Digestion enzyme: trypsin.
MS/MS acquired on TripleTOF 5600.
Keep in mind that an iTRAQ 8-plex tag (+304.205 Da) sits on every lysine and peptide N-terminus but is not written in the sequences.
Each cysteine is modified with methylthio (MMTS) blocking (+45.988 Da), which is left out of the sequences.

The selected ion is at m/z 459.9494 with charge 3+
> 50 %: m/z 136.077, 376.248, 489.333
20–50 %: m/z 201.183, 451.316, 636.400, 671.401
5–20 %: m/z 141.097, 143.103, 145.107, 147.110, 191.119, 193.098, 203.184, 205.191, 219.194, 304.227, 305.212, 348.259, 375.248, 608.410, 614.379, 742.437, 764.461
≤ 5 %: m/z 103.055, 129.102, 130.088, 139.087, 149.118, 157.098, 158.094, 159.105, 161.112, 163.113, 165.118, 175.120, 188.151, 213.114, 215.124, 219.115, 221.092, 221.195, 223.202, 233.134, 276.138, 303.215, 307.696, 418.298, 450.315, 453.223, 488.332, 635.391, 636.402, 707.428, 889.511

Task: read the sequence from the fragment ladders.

Precursor neutral mass is 1376.826 Da (m/z 459.9494, charge state 3+).

The y series goes from the C-terminus, and its starting value is water plus a proton (19.018):
y1 451.316: +432.298 = K(+304.21)
y2 614.379: +163.063 = Y
y3 671.401: +57.022 = G
y4 742.437: +71.036 = A
y5 889.511: +147.074 = F
Between the last y ion and the whole peptide (MH+): 488.32 = perhaps A + L/I, after taking off the terminal +304.21 (order unknown)

The b series is read from the N-terminus and starts from a proton (1.007):
b1 376.248: +375.241 = A with the terminal +304.21
b2 489.333: +113.085 = L/I
b3 636.402: +147.069 = F
b 764.461: +128.059 = perhaps Q, or A + G (order unknown)
Delta mass, final b ion to full peptide (MH+ minus water): 595.36 = perhaps K(+304.21) + Y (order unknown)

Result: AIFAGYK, 1376.828 Da (calculated). The steps do not tell L from I, so the letters chosen there are not shown by the ladders.

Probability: 99%
Fragment matches:
136.077: Y immonium
193.098: internal-GY-CO
221.092: internal-GY
305.212: cleaved tag
307.696: y2^2
376.248: b1
451.316: y1
489.333: b2
608.410: a3
614.379: y2
636.402: b3
671.401: y3
742.437: y4
764.461: b5
889.511: y5